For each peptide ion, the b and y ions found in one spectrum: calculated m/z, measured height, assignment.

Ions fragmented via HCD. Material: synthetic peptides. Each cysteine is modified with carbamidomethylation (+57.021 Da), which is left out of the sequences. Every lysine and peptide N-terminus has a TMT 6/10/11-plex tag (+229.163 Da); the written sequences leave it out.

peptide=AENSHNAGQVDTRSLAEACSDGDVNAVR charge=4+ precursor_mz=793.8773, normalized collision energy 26
(384.696, 500) <b5^2+>
(441.717, 999) <b6^2+>
(477.236, 666) <b7^2+>
(505.746, 333) <b8^2+>
(558.336, 166) <y5>
(569.776, 333) <b9^2+>
(619.310, 166) <b10^2+>
(670.666, 333) <b17^3+>
(676.823, 833) <b11^2+>
(694.345, 500) <b18^3+>
(730.384, 166) <y7>
(747.689, 333) <b19^3+>
(815.042, 333) <b21^3+>
(845.411, 166) <y8>
(872.391, 166) <b23^3+>
(910.931, 666) <y17^2+>
(932.443, 333) <y9>
(1110.519, 333) <y21^2+>
(1146.038, 333) <y22^2+>
(1203.059, 166) <y23^2+>

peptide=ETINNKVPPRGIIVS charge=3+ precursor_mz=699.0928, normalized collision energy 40
(106.050, 36) <y1>
(205.118, 73) <y2>
(359.213, 327) <b1>
(460.260, 309) <b2>
(573.345, 145) <b3>
(579.848, 890) <b6^2+>
(629.382, 999) <b7^2+>
(647.924, 73) <y10^2+>
(677.908, 36) <b8^2+>
(687.387, 182) <b4>
(704.945, 36) <y11^2+>
(726.435, 36) <b9^2+>
(741.462, 73) <y7>
(761.967, 73) <y12^2+>
(801.430, 109) <b5>
(838.515, 818) <y8>
(869.033, 127) <y14^2+>
(889.538, 73) <b12^2+>
(937.583, 145) <y9>
(946.080, 54) <b13^2+>
(1257.757, 73) <b7>

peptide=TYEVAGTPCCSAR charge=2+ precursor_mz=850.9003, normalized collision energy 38
(175.119, 450) <y1>
(246.156, 90) <y2>
(331.218, 679) <b1>
(333.188, 80) <y3>
(493.219, 70) <y4>
(494.281, 300) <b2>
(623.324, 999) <b3>
(722.392, 500) <b4>
(750.302, 440) <y6>
(793.429, 340) <b5>
(850.451, 609) <b6>
(908.371, 330) <y8>
(951.498, 440) <b7>
(979.408, 569) <y9>
(1078.477, 390) <y10>
(1207.519, 230) <y11>
(1370.583, 250) <y12>
(1526.682, 60) <b12>

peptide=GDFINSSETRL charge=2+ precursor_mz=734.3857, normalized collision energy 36
(132.102, 180) <y1>
(287.192, 90) <b1>
(288.203, 80) <y2>
(389.251, 909) <y3>
(402.219, 999) <b2>
(549.287, 569) <b3>
(662.371, 480) <b4>
(668.838, 440) <b10^2+>
(692.357, 120) <y6>
(776.414, 490) <b5>
(806.400, 180) <y7>
(863.446, 250) <b6>
(919.484, 90) <y8>
(950.478, 180) <b7>
(1066.553, 430) <y9>
(1079.521, 400) <b8>
(1180.568, 80) <b9>
(1181.580, 100) <y10>

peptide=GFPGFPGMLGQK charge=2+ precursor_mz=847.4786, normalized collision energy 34
(287.192, 440) <b1>
(376.276, 300) <y1>
(434.260, 999) <b2>
(480.281, 60) <y7^2+>
(504.334, 100) <y2>
(531.313, 30) <b3>
(553.815, 10) <y8^2+>
(561.356, 380) <y3>
(588.334, 170) <b4>
(630.852, 40) <y10^2+>
(674.440, 170) <y4>
(735.403, 350) <b5>
(805.480, 60) <y5>
(862.502, 40) <y6>
(889.477, 40) <b7>
(959.555, 480) <y7>
(1020.517, 30) <b8>
(1106.623, 50) <y8>
(1133.602, 20) <b9>
(1163.644, 20) <y9>
(1260.697, 140) <y10>

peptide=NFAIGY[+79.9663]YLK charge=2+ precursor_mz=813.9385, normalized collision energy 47
(344.213, 999) <b1>
(376.276, 480) <y1>
(489.360, 160) <y2>
(491.282, 709) <b2>
(562.319, 639) <b3>
(652.423, 110) <y3>
(675.403, 140) <b4>
(732.424, 170) <b5>
(952.474, 30) <y5>
(975.454, 40) <b6>